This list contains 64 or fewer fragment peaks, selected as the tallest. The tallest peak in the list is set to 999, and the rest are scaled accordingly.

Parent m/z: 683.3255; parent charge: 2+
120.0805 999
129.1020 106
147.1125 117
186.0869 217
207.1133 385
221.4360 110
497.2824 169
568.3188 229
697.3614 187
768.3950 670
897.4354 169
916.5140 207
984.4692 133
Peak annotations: {"Imm-F": 120.0805, "a2": 207.1133, "y4": 497.2824, "y5": 568.3188, "y6": 697.3614, "y7": 768.3950, "y8": 897.4354, "y9": 984.4692}
Top candidate: FSFSEAEAPQPR (confident, 99%)
Chemical formula: C61H88N16O20 | Precursor mass error: +0.3 ppm | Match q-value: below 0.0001 | Source protein: UDP-3-O-acyl-N-acetylglucosamine deacetylase (CHLRE_16g653350v5, A0A2K3CSZ9) | Protein's organism: Chlamydomonas reinhardtii | Order not shown by the fragments: F1-F3, P9-R12

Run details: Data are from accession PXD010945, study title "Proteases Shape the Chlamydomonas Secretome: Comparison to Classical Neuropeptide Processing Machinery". The biological material was derived from Chlamydomonas reinhardtii. Sample conditions: material: soluble secretome of mating gametes; extract: SDS-PAGE gel slice, tryptic digest. The proteins underwent trypsin digestion. Measurements were performed with Orbitrap Fusion as the instrument.